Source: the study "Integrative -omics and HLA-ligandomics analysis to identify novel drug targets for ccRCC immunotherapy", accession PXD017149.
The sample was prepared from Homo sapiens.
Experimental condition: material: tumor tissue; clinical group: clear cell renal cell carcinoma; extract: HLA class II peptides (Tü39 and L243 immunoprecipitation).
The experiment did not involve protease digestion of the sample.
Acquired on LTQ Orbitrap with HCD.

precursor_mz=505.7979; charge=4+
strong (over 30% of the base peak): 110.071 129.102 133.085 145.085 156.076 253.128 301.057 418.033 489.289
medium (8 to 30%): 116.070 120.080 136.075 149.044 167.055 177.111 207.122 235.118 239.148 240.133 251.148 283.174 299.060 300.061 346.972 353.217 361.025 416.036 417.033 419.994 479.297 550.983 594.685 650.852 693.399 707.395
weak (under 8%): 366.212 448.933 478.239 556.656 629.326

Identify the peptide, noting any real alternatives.
[Gln->pyro-Glu]-QKIQFKRETASLKLLPH 0.99

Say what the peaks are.
156.076 (y_1); 253.128 (y_2); 366.212 (y_3); 479.297 (y_4); 556.656 (y_14^3); 240.133 (b_2); 353.217 (b_3); 177.111 (b_3^2); 650.852 (b_11^2); 707.395 (b_12^2); 235.118 (y_2-18); 110.071 (imm. H); 120.080 (imm. F)

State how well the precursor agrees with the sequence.
Error in ppm: -0.2 (calculated m/z 505.7980).